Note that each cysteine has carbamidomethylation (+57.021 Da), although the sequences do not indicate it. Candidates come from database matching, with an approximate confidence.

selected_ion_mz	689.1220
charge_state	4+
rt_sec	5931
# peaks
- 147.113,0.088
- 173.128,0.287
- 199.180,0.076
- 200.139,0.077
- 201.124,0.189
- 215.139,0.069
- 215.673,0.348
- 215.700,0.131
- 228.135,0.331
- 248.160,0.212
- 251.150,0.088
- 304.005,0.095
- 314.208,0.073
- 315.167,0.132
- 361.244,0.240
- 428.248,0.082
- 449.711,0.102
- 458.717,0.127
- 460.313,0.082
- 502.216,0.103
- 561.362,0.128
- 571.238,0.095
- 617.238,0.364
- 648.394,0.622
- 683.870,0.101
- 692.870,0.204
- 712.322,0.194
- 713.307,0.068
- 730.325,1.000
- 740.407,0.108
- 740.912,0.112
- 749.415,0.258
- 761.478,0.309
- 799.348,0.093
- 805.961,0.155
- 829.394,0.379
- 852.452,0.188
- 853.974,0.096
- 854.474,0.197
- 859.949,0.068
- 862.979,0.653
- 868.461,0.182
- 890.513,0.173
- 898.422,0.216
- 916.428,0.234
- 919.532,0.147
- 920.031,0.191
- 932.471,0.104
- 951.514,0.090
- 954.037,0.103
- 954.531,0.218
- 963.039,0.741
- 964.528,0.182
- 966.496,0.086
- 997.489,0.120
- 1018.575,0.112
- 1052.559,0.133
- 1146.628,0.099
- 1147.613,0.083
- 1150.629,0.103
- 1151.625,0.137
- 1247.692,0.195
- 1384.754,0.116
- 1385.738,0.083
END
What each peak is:
| m/z | ion |
|---|---|
| 147.113 | y1 +K |
| 248.160 | y2 +T |
| 361.244 | y3 +L |
| 460.313 | y4 +V |
| 561.362 | y5 +T |
| 648.394 | y6 +S |
| 761.478 | y7 +L |
| 890.513 | y8 +E |
| 1018.575 | y9 +Q |
| 1146.628 | y10 +Q |
| 1247.692 | y11 +T |
| 1384.754 | y12 +H |
| 692.870 | y12++ |
| 749.415 | y13++ +L |
| 805.961 | y14++ +I |
| 862.979 | y15++ +N |
| 919.532 | y16++ +L |
| 963.039 | y17++ +S |
| 502.216 | b4 |
| 617.238 | b5 +D |
| 730.325 | b6 +L |
| 829.394 | b7 +V |
| 916.428 | b8 +S |
| 458.717 | b8++ |
| 868.461 | b15++ |
| 932.471 | b16++ +Q |
| 683.870 | y12-H2O++ |
| 740.407 | y13-H2O++ |
| 740.912 | y13-NH3++ |
| 853.974 | y15-H2O++ |
| 854.474 | y15-NH3++ |
| 954.037 | y17-H2O++ |
| 954.531 | y17-NH3++ |
| 712.322 | b6-H2O |
| 713.307 | b6-NH3 |
| 898.422 | b8-H2O |
| 449.711 | b8-H2O++ |
| 859.949 | b15-NH3++ |
| 173.128 | internal SL-CO |
| 200.139 | internal LN-CO |
| 201.124 | internal SL |
| 215.139 | internal LT |
| 228.135 | internal LN |
| 251.150 | internal LH |
| 314.208 | internal TVL |
| 315.167 | internal SLN |
| 428.248 | internal SLNI |
| 920.031 | y16++ M+1 |
ID: DKEEDLVSLNILHTQQELSTVLTK
Match probability: 0.99
Other candidates: none close
Mods: none | Precursor mass error: +3.4 ppm | Intensity explained: 83% | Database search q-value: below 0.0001 | Protein match: Reticulon (RTN4, F1N405) | Organism: Bos taurus | Observed mass: 2752.459 Da | Order taken from the database: D1-E4

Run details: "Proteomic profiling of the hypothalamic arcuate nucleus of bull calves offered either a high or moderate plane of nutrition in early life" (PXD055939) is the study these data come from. Sample species: Bos taurus. Tissue homogenised with beads, protein extracted and digested with the PreOmics iST kit; peptides in 3% acetonitrile/0.1% formic acid analysed by label-free nanoLC-MS/MS on an M-Class UPLC coupled to a Q Exactive HF-X; MaxQuant/Andromeda search. Conditions of this sample: material: hypothalamic arcuate nucleus. For digestion, trypsin was used. The method of fragmentation was HCD.